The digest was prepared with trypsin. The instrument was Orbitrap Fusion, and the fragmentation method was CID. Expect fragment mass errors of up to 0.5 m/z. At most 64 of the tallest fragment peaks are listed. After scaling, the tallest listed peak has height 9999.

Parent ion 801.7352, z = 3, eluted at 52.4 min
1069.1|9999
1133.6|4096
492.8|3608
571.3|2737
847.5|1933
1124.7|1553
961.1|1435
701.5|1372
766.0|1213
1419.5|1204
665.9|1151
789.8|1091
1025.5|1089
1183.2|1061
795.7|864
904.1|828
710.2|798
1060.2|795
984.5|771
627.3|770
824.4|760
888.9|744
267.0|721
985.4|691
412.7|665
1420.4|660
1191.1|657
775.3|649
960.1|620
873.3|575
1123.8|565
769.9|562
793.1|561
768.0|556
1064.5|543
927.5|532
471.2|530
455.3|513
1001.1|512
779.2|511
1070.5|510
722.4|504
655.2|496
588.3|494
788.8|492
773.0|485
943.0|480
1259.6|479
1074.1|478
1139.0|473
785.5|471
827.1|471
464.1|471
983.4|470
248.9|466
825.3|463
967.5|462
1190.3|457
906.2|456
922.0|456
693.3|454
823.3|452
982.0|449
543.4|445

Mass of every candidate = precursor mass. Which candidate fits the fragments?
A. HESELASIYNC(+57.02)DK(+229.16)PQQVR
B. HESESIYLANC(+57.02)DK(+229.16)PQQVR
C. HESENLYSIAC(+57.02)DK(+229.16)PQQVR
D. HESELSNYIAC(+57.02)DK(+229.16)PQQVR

C fits best. Matched b and y ion counts: 15 for A, 15 for B, 20 for C and 17 for D.

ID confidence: very strong, 99%
Fragment annotation: [(1069.1, "y(16)²⁺"), (1133.6, "y(17)²⁺"), (492.8, "y(6)²⁺"), (847.5, "y(12)²⁺"), (1124.7, "y(17)-H2O²⁺"), (961.1, "y(14)²⁺"), (701.5, "b(12)-H2O²⁺"), (766.0, "y(11)²⁺"), (1419.5, "b(12)"), (665.9, "y(9)²⁺"), (1025.5, "y(15)²⁺"), (795.7, "precursor-H2O³⁺"), (904.1, "y(13)²⁺"), (984.5, "y(6)"), (627.3, "y(5)"), (888.9, "b(13)²⁺"), (267.0, "b(2)"), (1420.4, "b(12) iso1"), (873.3, "b(7)"), (722.4, "y(10)²⁺"), (1259.6, "y(8)"), (248.9, "b(2)-H2O"), (967.5, "y(6)-NH3")]